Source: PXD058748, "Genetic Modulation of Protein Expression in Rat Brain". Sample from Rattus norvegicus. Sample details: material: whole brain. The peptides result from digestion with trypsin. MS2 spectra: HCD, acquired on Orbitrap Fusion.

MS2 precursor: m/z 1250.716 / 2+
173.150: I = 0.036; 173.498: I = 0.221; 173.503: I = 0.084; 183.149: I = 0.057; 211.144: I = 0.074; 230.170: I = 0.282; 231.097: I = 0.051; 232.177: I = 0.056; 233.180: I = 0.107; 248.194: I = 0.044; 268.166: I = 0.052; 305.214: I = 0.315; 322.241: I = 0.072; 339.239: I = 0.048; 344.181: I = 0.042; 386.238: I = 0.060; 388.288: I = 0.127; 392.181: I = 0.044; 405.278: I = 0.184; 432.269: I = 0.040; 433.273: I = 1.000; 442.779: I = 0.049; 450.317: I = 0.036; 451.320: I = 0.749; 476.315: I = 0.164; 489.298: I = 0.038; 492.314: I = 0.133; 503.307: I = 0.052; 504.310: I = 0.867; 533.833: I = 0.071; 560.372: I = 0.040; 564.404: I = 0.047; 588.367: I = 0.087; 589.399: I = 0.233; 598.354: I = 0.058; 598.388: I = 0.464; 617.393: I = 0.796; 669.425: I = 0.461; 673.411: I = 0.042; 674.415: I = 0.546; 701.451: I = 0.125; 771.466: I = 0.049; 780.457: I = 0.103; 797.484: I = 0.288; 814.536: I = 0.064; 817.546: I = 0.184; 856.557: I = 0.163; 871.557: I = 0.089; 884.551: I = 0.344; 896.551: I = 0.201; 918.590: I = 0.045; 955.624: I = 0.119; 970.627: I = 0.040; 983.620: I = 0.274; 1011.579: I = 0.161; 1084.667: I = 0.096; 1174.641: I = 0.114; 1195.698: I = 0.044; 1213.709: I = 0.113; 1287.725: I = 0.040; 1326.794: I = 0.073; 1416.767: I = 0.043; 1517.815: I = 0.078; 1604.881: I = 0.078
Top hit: [TMTpro]-QALGPLVTELYDVQAFK[TMTpro]
Chance of being right: 0.99
Explained intensity: 78%; Bonds covered: 16 of 16; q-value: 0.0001; Source protein: Uridine 5'-monophosphate synthase (Umps, A0ABK0M2N2); Position in protein: 6-22; Protein's organism: Rattus norvegicus; Observed mass: 2499.417 Da
Fragment matches:
183.149 int. PL-CO
211.144 int. PL
231.097 int. TE
268.166 int. LGP
305.214 whole tag
344.181 int. TEL
392.181 int. LYD
405.278 a1
433.273 b1
451.320 y1
476.315 a2
504.310 b2
589.399 a3
598.388 y2
617.393 b3
669.425 y3
674.415 b4
771.466 b5
780.457 y4-NH3
797.484 y4
856.557 a6
884.551 b6
896.551 y5
955.624 a7
983.620 b7
1011.579 y6
1084.667 b8
1174.641 y7
1195.698 b9-H2O
1213.709 b9
1287.725 y8
1326.794 b10
1416.767 y9
1517.815 y10
1604.881 b12